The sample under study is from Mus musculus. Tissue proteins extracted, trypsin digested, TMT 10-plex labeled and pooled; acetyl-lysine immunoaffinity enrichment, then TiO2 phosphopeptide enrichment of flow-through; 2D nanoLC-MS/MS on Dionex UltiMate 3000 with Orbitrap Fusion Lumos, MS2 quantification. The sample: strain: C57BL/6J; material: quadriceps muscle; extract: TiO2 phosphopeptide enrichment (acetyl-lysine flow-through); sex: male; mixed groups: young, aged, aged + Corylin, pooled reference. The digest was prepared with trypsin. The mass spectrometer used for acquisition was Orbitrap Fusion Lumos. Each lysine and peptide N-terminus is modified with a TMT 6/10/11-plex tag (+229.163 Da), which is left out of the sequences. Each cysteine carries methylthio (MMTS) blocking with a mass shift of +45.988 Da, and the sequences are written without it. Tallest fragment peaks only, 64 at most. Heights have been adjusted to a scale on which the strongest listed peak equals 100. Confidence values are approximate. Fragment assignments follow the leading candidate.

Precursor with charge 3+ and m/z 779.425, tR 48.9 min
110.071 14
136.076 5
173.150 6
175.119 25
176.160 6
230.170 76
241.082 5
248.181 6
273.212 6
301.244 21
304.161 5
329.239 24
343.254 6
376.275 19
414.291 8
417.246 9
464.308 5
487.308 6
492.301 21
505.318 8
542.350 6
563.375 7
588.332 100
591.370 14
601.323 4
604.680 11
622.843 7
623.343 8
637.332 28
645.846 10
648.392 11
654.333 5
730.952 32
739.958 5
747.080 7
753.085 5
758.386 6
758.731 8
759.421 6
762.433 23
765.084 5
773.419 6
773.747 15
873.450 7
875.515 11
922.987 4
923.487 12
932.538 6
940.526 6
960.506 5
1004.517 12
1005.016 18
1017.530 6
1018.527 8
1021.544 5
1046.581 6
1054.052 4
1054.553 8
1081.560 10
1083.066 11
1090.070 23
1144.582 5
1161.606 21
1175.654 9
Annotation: 175.119: y1 +R, 304.161: y2 +E, 417.246: y3 +L, 1175.654: y8, 588.332: y8++, 645.846: y9++ +N[Deamidated], 873.450: y14++, 922.987: y15++ +V, 1004.517: y16++ +Y, 329.239: b1 +V, 492.301: b2 +Y, 591.370: b3 +V, 648.392: b4 +G, 762.433: b5 +N, 875.515: b6 +L, 932.538: b7 +G, 1046.581: b8 +N, 1161.606: b9 +N[Deamidated], 960.506: b14++, 637.332: y9-NH3++, 1144.582: b9-NH3, 301.244: a1, 464.308: a2, 563.375: a3, 773.419: p-H2O+++, 773.747: p-NH3+++, 136.076: immonium Y, 230.170: tag ion, 1005.016: y16++ iso1
Assignment: VYVGNLGNN[Deamidated]GNKTELER (prob. 99%)
Intensity explained: 63%; Backbone bonds with an ion: 12 of 16; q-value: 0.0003; Measured neutral mass: 2335.253 Da; Residues whose order the peaks leave open: G10-E14